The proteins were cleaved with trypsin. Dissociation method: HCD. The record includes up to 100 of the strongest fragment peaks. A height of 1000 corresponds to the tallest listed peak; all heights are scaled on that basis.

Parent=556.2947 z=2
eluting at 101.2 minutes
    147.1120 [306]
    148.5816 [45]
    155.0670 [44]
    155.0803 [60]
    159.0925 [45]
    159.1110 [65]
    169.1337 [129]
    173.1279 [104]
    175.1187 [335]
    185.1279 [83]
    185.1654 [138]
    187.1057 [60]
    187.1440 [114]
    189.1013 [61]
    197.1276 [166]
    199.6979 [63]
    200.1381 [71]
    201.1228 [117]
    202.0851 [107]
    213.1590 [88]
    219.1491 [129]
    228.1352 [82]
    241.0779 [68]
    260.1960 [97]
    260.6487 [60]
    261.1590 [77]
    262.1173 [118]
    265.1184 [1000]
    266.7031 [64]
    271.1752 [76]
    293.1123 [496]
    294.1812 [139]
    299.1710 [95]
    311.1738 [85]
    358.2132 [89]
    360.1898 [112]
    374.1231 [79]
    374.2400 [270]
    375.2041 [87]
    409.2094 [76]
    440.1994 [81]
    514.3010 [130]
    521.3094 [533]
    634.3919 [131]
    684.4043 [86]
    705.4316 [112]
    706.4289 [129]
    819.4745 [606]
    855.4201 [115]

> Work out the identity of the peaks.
{"147.11": "y1", "185.13": "AL internal", "200.14": "NL-CO internal", "228.14": "NL internal", "260.20": "y2", "261.16": "y4 2+", "262.12": "FN internal", "265.12": "a2", "293.11": "b2", "299.17": "NAL internal", "374.24": "y3", "375.20": "LFN internal", "521.31": "y4", "634.39": "y5", "705.43": "y6", "819.47": "y7"}

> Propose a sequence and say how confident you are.
YENALFNLK
Probability correct: 99%

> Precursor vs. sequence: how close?
Using the theoretical m/z of 556.2928, one obtains an error of +3.5 ppm.

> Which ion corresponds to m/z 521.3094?
Assignment for m/z 521.3094: y4, i.e. the last 4 residues (FNLK), charge 1+.